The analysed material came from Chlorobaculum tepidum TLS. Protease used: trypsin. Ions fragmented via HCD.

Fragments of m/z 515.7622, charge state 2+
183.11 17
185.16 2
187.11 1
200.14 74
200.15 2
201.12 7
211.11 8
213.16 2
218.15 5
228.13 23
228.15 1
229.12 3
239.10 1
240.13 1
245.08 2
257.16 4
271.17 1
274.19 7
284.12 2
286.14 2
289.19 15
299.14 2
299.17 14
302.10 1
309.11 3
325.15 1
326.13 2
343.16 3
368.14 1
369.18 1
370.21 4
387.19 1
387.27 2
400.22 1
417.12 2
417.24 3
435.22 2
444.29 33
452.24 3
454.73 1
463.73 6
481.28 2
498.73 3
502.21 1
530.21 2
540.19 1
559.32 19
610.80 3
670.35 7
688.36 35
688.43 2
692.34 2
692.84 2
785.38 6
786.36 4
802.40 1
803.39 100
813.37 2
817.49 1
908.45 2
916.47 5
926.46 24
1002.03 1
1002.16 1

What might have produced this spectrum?
NLDEN(deam)GIVR
ID confidence: very strong

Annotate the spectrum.
m/z 274.19: y(2)
m/z 387.27: y(3)
m/z 444.29: y(4)
m/z 559.32: y(5)
m/z 688.36: y(6)
m/z 803.39: y(7)
m/z 916.47: y(8)
m/z 228.13: b(2)
m/z 343.16: b(3)
m/z 257.16: y(2)-NH3
m/z 670.35: y(6)-H2O
m/z 785.38: y(7)-H2O
m/z 786.36: y(7)-NH3
m/z 211.11: b(2)-NH3
m/z 325.15: b(3)-H2O
m/z 326.13: b(3)-NH3
m/z 200.14: a(2)
m/z 185.16: int(IV-CO)
m/z 201.12: int(LD-CO)
m/z 213.16: int(IV)
m/z 229.12: int(LD)
m/z 245.08: int(DE)
m/z 286.14: int(N(deam)GI)
m/z 302.10: int(EN(deam)G)
m/z 417.12: int(DEN(deam)G)

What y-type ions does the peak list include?
y2, y3, y4, y5, y6, y7 and y8.